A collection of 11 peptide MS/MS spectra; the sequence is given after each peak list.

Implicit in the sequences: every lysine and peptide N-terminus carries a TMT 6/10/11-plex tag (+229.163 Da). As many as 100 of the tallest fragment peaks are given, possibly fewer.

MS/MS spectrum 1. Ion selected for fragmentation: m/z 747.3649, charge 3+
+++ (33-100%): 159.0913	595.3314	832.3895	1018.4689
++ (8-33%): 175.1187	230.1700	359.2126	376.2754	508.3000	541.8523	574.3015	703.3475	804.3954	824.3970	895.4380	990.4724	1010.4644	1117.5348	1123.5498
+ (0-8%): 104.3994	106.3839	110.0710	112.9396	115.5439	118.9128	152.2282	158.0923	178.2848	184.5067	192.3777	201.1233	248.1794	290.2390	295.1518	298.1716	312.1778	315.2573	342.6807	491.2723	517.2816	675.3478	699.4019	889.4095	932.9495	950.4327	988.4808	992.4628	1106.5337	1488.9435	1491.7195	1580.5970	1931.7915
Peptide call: ETGGEEWVLDANDSPVHR
Estimated confidence: 0.99
Molecular formula: C93[13C]4H147N26[15N]O34
Bond coverage: 14 of 17
Fragment ions:
y1 +R 175.12
y2 +H 312.18
y4 +PV 508.30
y5 +S 595.33
y5(2+) 298.17
y7 +ND 824.40
y8 +A 895.44
y9 +D 1010.46
y10 +L 1123.55
b1 +E 359.21
b3 +TG 517.28
b4 +G 574.30
b5 +E 703.35
b6 +E 832.39
b7 +W 1018.47
b8 +V 1117.53
y1-NH3 158.09
y2-NH3 295.15
y4-NH3 491.27
y9-H2O 992.46
a5 675.35
a6 804.40
a7 990.47
immonium H 110.07
immonium W 159.09
whole tag 230.17

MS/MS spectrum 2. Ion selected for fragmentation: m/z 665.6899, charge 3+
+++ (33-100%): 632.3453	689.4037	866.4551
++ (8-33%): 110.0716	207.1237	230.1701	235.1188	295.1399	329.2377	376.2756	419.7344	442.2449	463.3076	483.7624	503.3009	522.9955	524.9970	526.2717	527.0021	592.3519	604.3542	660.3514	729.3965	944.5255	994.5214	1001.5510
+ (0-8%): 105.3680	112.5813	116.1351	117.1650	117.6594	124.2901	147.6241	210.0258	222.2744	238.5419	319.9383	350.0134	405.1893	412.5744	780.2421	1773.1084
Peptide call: VSSEPHQGPGTPESK
Estimated confidence: 0.99
Molecular formula: C80[13C]8H141N21[15N]2O29
Bond coverage: 11 of 14
Fragment ions:
y1 +K 376.28
y2 +S 463.31
y3 +E 592.35
y4 +P 689.40
y7 +PGT 944.53
y8 +G 1001.55
b1 +V 329.24
b3 +SS 503.30
b4 +E 632.35
b5 +P 729.40
b6 +H 866.46
b7 +Q 994.52
b8(2+) +G 526.27
a4 604.35
internal-PH-CO 207.12
internal-PH 235.12
immonium H 110.07
whole tag 230.17

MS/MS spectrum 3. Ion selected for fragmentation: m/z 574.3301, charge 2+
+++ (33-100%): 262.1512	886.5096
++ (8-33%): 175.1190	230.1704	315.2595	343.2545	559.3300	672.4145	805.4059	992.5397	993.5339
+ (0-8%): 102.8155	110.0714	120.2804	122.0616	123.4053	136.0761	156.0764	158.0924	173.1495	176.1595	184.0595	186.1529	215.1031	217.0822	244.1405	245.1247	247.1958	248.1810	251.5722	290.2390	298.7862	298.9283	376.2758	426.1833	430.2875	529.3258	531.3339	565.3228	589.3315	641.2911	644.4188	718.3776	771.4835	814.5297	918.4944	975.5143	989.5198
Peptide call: ISEIVDSR
Estimated confidence: 0.99
Molecular formula: C46[13C]4H87N12[15N]O17
Bond coverage: 7 of 7
Fragment ions:
y1 +R 175.12
y2 +S 262.15
y5 +IVD 589.33
y6 +E 718.38
y7 +S 805.41
b1 +I 343.25
b2 +S 430.29
b3 +E 559.33
b4 +I 672.41
b5 +V 771.48
b6 +D 886.51
y1-NH3 158.09
y2-H2O 244.14
y2-NH3 245.12
a1 315.26
a3 531.33
a4 644.42
precursor-H2O(2+) 565.32
internal-VD 215.10
internal-SE 217.08
whole tag 230.17

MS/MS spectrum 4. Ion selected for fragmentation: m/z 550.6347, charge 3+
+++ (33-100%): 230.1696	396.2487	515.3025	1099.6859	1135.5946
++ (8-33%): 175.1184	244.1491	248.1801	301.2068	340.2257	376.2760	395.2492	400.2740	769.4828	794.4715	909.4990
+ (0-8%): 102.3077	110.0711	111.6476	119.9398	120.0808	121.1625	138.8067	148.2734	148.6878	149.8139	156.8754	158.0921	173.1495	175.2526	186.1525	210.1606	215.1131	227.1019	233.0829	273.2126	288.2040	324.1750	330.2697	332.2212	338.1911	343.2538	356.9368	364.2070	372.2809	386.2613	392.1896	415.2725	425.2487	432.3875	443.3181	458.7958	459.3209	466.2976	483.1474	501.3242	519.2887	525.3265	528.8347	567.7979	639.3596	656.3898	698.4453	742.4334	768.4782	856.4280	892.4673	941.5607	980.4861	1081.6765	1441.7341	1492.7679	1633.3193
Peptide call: AVDPEDDFKR
Estimated confidence: 0.99
Molecular formula: C67[13C]8H118N16[15N]2O23
Bond coverage: 7 of 9
Fragment ions:
y1 +R 175.12
y3(2+) +FK 340.23
y4 +D 794.47
y5 +D 909.50
y7 +PE 1135.59
b1 +A 301.21
b2 +V 400.27
b3 +D 515.30
b6 +PED 856.43
y1-NH3 158.09
y5-NH3 892.47
a1 273.21
a2 372.28
immonium F 120.08
whole tag 230.17

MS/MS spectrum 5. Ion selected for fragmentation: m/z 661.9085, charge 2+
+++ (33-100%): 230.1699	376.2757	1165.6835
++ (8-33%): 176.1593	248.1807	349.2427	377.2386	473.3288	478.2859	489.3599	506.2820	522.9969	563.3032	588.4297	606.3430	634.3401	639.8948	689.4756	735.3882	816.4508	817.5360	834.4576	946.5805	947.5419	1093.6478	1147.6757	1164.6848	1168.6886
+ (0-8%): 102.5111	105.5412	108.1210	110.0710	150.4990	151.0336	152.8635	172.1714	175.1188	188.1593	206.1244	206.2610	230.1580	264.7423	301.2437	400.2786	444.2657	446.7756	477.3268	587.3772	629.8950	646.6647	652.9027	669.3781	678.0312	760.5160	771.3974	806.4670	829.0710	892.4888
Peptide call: FEGATVLK
Estimated confidence: 0.99
Molecular formula: C56[13C]8H105N11[15N]2O16
Bond coverage: 7 of 7
Fragment ions:
y1 +K 376.28
y2 +L 489.36
y3 +V 588.43
y4 +T 689.48
y5 +A 760.52
y6 +G 817.54
y7 +E 946.58
b1 +F 377.24
b2 +E 506.28
b3 +G 563.30
b4 +A 634.34
b5 +T 735.39
b6 +V 834.46
b7 +L 947.54
b6-H2O 816.45
a1 349.24
a2 478.29
a4 606.34
a6 806.47
precursor-H2O(2+) 652.90
whole tag 230.17

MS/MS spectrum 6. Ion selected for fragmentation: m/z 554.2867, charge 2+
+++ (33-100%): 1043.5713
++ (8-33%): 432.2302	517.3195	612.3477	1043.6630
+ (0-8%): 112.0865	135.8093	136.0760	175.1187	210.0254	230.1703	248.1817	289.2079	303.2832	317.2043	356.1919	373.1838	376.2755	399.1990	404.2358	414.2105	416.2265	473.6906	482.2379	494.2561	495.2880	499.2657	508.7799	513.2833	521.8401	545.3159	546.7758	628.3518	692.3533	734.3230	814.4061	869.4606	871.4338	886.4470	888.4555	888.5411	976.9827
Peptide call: SDIM[Oxidation]PSGR
Estimated confidence: 0.98
Molecular formula: C42[13C]4H79N12[15N]O16S
Bond coverage: 5 of 7
Fragment ions:
y1 +R 175.12
y4 +PSG 416.23
b1 +S 317.20
b2 +D 432.23
b3 +I 545.32
b4 +M[Oxidation] 692.35
y4-NH3 399.20
y5-CH4SO 499.27
y6-CH4SO 612.35
b4-CH4SO 628.35
b7-CH4SO 869.46
a1 289.21
a2 404.24
a3 517.32
immonium R-NH3 112.09
whole tag 230.17

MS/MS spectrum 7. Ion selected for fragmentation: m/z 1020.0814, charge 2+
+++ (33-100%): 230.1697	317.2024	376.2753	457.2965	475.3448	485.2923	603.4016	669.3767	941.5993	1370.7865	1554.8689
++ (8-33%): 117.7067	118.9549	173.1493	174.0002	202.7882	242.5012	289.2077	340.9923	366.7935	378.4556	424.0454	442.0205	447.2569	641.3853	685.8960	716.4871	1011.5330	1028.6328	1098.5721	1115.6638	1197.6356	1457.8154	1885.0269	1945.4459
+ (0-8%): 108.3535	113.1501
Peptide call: SPAPSPGTSSPQLQVK
Estimated confidence: 0.99
Molecular formula: C84[13C]8H153N21[15N]2O28
Bond coverage: 11 of 15
Fragment ions:
y1 +K 376.28
y2 +V 475.34
y3 +Q 603.40
y4 +L 716.49
y6 +PQ 941.60
y7 +S 1028.63
y8 +S 1115.66
y11 +PGT 1370.79
y11(2+) 685.90
y12 +S 1457.82
y13 +P 1554.87
b1 +S 317.20
b3 +PA 485.29
b5 +PS 669.38
b9 1011.53
b10 +S 1098.57
a1 289.21
a3 457.30
a5 641.39
whole tag 230.17

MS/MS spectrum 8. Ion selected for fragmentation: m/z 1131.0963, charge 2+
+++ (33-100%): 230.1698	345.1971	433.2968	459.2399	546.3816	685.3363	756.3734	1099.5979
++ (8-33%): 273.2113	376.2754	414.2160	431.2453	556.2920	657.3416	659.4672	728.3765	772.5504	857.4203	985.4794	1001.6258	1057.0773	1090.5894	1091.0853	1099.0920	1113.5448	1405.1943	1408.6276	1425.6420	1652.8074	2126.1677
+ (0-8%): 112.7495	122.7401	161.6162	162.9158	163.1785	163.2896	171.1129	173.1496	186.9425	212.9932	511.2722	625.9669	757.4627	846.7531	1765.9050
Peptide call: DNPEATQQM[Oxidation]NDLIIGK
Estimated confidence: 0.99
Molecular formula: C90[13C]8H163N23[15N]2O33S
Bond coverage: 14 of 15
Fragment ions:
y1 +K 376.28
y2 +G 433.30
y3 +I 546.38
y4 +I 659.47
y5 +L 772.55
y7 +ND 1001.63
b1 +D 345.20
b2 +N 459.24
b3 +P 556.29
b4 +E 685.34
b5 +A 756.37
b6 +T 857.42
b7 +Q 985.48
b8 +Q 1113.54
b11-CH4SO 1425.64
a2 431.25
a4 657.34
a5 728.38
precursor-CH4SO(2+) 1099.09
internal-IG 171.11
whole tag 230.17

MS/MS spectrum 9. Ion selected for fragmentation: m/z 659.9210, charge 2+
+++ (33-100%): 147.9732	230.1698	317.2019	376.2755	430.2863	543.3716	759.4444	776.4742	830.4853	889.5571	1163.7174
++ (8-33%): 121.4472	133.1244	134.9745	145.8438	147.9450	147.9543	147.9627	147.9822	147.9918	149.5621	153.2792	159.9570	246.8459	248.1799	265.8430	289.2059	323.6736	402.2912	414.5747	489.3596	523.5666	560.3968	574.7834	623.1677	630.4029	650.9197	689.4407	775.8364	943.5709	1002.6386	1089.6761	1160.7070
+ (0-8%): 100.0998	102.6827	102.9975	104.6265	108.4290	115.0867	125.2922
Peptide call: SLLSEALK
Estimated confidence: 0.99
Molecular formula: C54[13C]8H109N11[15N]2O17
Bond coverage: 7 of 7
Fragment ions:
y1 +K 376.28
y2 +L 489.36
y3 +A 560.40
y4 +E 689.44
y5 +S 776.47
y6 +L 889.56
y7 +L 1002.64
b1 +S 317.20
b2 +L 430.29
b3 +L 543.37
b4 +S 630.40
b5 +E 759.44
b6 +A 830.49
b7 +L 943.57
a1 289.21
a2 402.29
precursor-H2O(2+) 650.92
whole tag 230.17

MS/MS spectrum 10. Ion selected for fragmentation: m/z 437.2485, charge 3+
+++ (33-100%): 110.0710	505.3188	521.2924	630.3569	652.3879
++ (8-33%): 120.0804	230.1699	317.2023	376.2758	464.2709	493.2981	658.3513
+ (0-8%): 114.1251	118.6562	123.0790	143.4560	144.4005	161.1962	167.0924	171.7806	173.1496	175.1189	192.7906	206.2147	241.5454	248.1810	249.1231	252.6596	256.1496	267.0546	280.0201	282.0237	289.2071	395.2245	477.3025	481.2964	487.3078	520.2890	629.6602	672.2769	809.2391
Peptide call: SFGHFEK
Estimated confidence: 0.99
Molecular formula: C56[13C]8H94N12[15N]2O15
Bond coverage: 6 of 6
Fragment ions:
y1 +K 376.28
y2 +E 505.32
y3 +F 652.39
y4(2+) +H 395.22
b1 +S 317.20
b2 +F 464.27
b3 +G 521.29
b4 +H 658.35
y2-H2O 487.31
a1 289.21
a3 493.30
a4 630.36
immonium H 110.07
immonium F 120.08
whole tag 230.17

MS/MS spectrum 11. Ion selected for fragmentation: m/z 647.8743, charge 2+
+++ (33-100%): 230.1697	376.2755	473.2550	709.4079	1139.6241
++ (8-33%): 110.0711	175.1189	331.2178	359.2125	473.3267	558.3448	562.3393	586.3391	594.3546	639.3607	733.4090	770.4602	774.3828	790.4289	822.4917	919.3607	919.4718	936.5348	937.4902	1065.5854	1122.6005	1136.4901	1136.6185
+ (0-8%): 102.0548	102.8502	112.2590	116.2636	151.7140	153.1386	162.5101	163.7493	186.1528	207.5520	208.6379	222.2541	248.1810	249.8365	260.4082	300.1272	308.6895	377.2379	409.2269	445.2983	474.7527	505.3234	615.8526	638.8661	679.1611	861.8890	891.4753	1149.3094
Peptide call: ENIFGEK
Estimated confidence: 0.99
Molecular formula: C53[13C]8H97N11[15N]2O17
Bond coverage: 6 of 6
Fragment ions:
y1 +K 376.28
y2 +E 505.32
y3 +G 562.34
y4 +F 709.41
y5 +I 822.49
y6 +N 936.53
b1 +E 359.21
b2 +N 473.26
b3 +I 586.34
b4 +F 733.41
b5 +G 790.43
b6 +E 919.47
a1 331.22
a3 558.34
a6 891.48
precursor-H2O(2+) 638.87
precursor-NH3(2+) 639.36
immonium E 102.05
whole tag 230.17

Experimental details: Species of origin: Canis lupus familiaris. APEX2 biotin-phenol labelling, SP3 digestion with trypsin, TMT10plex labelling, high-pH fractionation into 6 fractions, nanoLC on Orbitrap Fusion Lumos, data-dependent acquisition. Peptides were generated by digestion with trypsin. Instrument = Orbitrap Fusion Lumos.